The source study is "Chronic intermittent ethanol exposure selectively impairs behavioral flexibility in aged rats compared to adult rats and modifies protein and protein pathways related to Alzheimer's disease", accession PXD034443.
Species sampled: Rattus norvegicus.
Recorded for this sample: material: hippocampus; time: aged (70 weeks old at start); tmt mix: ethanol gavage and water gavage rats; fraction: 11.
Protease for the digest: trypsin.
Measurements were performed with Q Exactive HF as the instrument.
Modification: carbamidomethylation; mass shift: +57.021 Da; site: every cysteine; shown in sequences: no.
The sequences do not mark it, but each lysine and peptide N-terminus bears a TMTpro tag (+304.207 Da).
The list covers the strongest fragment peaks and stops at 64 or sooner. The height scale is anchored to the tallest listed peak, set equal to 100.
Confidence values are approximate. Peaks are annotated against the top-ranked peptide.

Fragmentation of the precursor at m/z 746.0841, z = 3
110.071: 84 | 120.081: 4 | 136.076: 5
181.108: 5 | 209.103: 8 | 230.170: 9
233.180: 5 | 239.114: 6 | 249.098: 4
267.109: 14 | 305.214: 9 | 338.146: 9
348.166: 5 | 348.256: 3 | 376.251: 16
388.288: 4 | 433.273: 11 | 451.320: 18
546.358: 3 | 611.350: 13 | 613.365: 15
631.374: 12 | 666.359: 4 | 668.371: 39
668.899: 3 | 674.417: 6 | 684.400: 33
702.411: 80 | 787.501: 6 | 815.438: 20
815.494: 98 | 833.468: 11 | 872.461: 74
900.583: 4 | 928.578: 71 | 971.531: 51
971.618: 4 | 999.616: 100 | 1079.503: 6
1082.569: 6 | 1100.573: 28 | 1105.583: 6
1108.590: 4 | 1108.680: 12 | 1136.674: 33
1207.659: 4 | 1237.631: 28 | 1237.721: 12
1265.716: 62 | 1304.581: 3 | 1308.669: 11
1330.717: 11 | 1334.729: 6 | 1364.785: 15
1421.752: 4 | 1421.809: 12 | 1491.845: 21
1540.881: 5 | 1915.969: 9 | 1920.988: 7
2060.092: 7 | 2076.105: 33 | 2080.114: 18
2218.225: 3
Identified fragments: y1 = 451.320; y2 = 611.350; y3 = 668.371; y4 = 815.438; y5 = 872.461; y6 = 971.531; y7 = 1100.573; y8 = 1237.631; y9 = 1308.669; y10 = 1421.752; b1 = 376.251; b2 = 433.273; b4 = 631.374; b5 = 702.411; b6 = 815.494; b7 = 928.578; b8 = 999.616; b9 = 1136.674; b10 = 1265.716; b11 = 1364.785; b12 = 1421.809; y7-H2O = 1082.569; b4-H2O = 613.365; b5-H2O = 684.400; a1 = 348.256; a5 = 674.417; a6 = 787.501; a7 = 900.583; a8 = 971.618; a9 = 1108.680; a10 = 1237.721; int(AH-CO) = 181.108; int(AH) = 209.103; int(HE-CO) = 239.114; int(HE-H2O) = 249.098; int(HE) = 267.109; int(AHE) = 338.146; imm. H = 110.071; imm. F = 120.081; intact tag = 305.214
Candidates:
#1 AGPTALLAHEVGFGCK: 99%
Chemical formula: C88[13C]14H164N22[15N]4O27S
Calculated monoisotopic mass: 2235.2331 Da
Precursor error: -1.2 ppm
Explained intensity: 84%
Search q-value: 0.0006
Protein's organism: Rattus norvegicus
Neutral mass: 2235.230 Da